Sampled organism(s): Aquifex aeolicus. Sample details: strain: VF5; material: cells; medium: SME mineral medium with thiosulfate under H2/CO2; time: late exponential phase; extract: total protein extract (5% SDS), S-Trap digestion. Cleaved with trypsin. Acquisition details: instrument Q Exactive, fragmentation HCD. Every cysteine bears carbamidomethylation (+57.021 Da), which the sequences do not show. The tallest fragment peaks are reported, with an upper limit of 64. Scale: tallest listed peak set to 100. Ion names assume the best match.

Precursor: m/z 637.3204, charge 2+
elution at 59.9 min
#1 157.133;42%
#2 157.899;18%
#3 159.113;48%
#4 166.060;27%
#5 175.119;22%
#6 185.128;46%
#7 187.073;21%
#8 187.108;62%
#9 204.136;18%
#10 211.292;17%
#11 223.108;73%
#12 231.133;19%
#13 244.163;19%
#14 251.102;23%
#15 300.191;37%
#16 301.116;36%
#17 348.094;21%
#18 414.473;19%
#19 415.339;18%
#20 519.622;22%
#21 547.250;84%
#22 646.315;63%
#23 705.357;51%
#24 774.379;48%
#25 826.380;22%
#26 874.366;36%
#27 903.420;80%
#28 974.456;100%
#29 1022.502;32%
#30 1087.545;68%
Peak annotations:
m/z 175.12: y(1) +R
m/z 547.25: y(5)
m/z 646.32: y(6) +V
m/z 774.38: y(7) +Q
m/z 903.42: y(8) +E
m/z 974.46: y(9) +A
m/z 1087.55: y(10) +I
m/z 187.11: b(2) +SV
m/z 300.19: b(3) +I
m/z 159.11: a(2)
m/z 157.13: internal IA-CO
m/z 185.13: internal IA
m/z 187.07: internal GE
Possible identities: {"SVIAEQVGEEGR": "confident"}
Formula: C52H88N16O21; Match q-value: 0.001; Source protein: Adenylosuccinate lyase (purB, O66856); Residues: 78-89; Taxon: Aquifex aeolicus; Termini: one end was not made by the enzyme